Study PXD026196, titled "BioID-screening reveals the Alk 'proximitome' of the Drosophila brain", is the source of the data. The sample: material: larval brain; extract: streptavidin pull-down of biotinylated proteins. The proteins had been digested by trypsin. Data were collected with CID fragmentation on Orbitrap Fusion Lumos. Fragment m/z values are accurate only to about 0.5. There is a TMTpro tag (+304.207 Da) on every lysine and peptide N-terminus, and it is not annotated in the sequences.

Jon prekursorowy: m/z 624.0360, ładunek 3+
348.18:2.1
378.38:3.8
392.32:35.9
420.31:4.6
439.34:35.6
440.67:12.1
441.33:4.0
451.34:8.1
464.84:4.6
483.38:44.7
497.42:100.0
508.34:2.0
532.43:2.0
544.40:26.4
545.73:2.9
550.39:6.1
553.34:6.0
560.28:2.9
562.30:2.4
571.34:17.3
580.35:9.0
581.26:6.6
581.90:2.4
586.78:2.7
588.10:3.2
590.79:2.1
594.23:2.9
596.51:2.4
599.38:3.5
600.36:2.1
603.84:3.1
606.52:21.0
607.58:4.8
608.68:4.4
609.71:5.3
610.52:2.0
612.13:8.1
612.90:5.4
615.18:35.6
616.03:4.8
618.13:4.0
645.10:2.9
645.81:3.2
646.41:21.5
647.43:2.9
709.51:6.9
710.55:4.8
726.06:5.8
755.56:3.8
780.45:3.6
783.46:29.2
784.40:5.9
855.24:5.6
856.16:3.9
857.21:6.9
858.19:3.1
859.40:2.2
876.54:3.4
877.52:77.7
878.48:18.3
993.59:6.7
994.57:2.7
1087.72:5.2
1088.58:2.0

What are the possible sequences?
DLLHPLPAEEK
Reliability: near certain, 99%
Runners-up: none found

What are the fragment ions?
392.32 a1 or b4^2, 420.31 b1, 439.34 y5^2, 440.67 b5^2, 451.34 y1, 497.42 b6^2, 544.40 y7^2, 580.35 y2, 646.41 b3, 647.43 b3 13C, 709.51 y3, 726.06 y10^2, 780.45 y4, 783.46 b4, 784.40 b4 13C, 877.52 y5, 878.48 y5 13C, 993.59 b6, 994.57 b6 13C, 1087.72 y7, 1088.58 y7 13C

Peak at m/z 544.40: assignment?
That's y7^2 at m/z 544.40, in other words the last 7 residues (PLPAEEK), charge 2+.

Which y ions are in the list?
y1, y2, y3, y4, y5, y7 and y10.

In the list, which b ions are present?
b1, b3, b4, b5 and b6.

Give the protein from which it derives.
40S ribosomal protein S27 (RpS27, Q9VBU9), residues 6 to 16.